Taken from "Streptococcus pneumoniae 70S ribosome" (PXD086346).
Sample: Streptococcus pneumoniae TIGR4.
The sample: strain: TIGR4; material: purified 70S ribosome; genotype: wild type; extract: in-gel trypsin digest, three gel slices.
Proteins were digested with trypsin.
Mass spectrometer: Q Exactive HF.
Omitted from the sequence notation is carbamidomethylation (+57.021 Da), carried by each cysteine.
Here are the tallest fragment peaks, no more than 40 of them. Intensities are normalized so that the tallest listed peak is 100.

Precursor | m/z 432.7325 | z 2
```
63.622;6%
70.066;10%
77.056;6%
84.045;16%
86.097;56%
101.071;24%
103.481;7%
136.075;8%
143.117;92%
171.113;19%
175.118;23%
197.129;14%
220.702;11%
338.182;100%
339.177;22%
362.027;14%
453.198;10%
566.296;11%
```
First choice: GLQLDYR (0.65); else GIQLDYR (0.30)
These differ only by I and L, which have the same mass.
Precursor neutral mass: 863.450 Da
Fragment annotation (first sequence): [(338.18, "y2"), (143.12, "a2"), (86.10, "imm. L/I"), (101.07, "imm. Q"), (175.12, "y1"), (171.11, "b2"), (84.05, "imm. Q-NH3"), (566.30, "y4"), (136.08, "imm. Y")]